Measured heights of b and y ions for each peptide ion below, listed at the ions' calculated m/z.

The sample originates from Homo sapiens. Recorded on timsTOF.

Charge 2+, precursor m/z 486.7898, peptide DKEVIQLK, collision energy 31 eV
```
244.13 | 25 (b2)
373.17 | 27 (b3)
388.26 | 21 (y3)
472.24 | 21 (b4)
501.34 | 19 (y4)
585.32 | 42 (b5)
600.41 | 25 (y5)
713.38 | 8 (b6)
729.45 | 100 (y6)
826.47 | 19 (b7)
```

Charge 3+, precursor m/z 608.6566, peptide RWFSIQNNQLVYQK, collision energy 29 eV
```
438.23 | 70 (y3)
490.26 | 81 (b3)
503.77 | 76 (y8(2+))
537.30 | 29 (y4)
587.79 | 100 (b9(2+))
650.39 | 36 (y5)
690.37 | 51 (b5)
818.43 | 46 (b6)
1006.53 | 51 (y8)
```

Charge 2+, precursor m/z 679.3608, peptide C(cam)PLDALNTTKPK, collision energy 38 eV
```
244.17 | 100 (y2)
371.17 | 68 (b3)
372.26 | 52 (y3)
557.24 | 69 (b5)
670.32 | 32 (b6)
801.48 | 30 (y7)
872.52 | 48 (y8)
987.55 | 25 (y9)
1100.63 | 24 (y10)
1114.56 | 87 (b10)
```

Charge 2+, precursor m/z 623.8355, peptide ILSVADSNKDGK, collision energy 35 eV
```
413.28 | 25 (b4)
447.26 | 100 (y4)
561.30 | 29 (y5)
648.33 | 71 (y6)
763.36 | 49 (y7)
834.40 | 81 (y8)
933.46 | 67 (y9)
1020.50 | 24 (y10)
1133.58 | 37 (y11)
```

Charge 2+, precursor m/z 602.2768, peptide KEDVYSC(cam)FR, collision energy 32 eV
```
373.17 | 36 (b3)
482.22 | 46 (y3)
569.25 | 37 (y4)
635.30 | 100 (b5)
732.31 | 68 (y5)
831.38 | 84 (y6)
946.41 | 50 (y7)
1029.43 | 41 (b8)
1075.45 | 94 (y8)
```

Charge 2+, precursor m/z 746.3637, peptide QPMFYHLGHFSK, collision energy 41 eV
```
381.21 | 100 (y3)
518.27 | 58 (y4)
575.29 | 58 (y5)
688.38 | 62 (y6)
825.44 | 68 (y7)
988.50 | 57 (y8)
1135.57 | 34 (y9)
```

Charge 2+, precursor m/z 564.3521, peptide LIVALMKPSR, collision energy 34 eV
```
227.18 | 25 (b2)
262.15 | 11 (y2)
326.24 | 23 (b3)
359.20 | 60 (y3)
397.28 | 26 (b4)
487.30 | 27 (y4)
510.36 | 12 (b5)
618.34 | 91 (y5)
731.42 | 68 (y6)
802.46 | 71 (y7)
901.53 | 100 (y8)
1014.61 | 14 (y9)
```